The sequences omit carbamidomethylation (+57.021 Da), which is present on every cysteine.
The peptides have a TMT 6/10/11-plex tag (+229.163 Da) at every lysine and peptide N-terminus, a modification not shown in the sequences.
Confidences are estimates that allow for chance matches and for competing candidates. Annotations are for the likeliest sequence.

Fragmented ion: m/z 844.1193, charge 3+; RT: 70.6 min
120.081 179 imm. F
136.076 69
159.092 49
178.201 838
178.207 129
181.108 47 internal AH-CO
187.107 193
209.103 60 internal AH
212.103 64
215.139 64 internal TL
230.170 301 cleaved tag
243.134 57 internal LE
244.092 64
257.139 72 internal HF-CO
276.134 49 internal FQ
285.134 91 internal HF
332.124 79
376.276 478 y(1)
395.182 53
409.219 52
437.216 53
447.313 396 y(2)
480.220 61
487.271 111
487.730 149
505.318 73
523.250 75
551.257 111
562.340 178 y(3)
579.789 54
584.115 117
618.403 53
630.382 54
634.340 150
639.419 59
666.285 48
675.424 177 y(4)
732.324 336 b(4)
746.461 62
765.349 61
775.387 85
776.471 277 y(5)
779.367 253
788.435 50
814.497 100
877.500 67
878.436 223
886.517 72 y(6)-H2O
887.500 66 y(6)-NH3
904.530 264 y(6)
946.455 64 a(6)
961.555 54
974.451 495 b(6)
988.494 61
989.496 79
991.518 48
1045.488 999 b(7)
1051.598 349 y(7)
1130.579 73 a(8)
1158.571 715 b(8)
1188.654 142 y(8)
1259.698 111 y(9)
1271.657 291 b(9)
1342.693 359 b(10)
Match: EEEDLEALIAHFQTLDAK
Match confidence: confident
Mods: only the fixed ones
Theoretical neutral mass: 2529.3368 Da
Explained intensity: 63%
Bond coverage: 13 of 17
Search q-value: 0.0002
Source protein: Kelch domain-containing protein 4 (Klhdc4, Q921I2)
Taxon: Mus musculus

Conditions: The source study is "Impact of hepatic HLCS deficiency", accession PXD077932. Derived from Mus musculus. Experimental condition: run type: fraction series; material: liver; genotype: Hlcs floxed; time: 24 h fasted; tmt mix: eGFP-injected control and iCre-injected Hlcs liver knockout; fraction: 2. The protein sample was treated with trypsin for digestion. The spectra come from Orbitrap Fusion Lumos, and fragmentation was by HCD.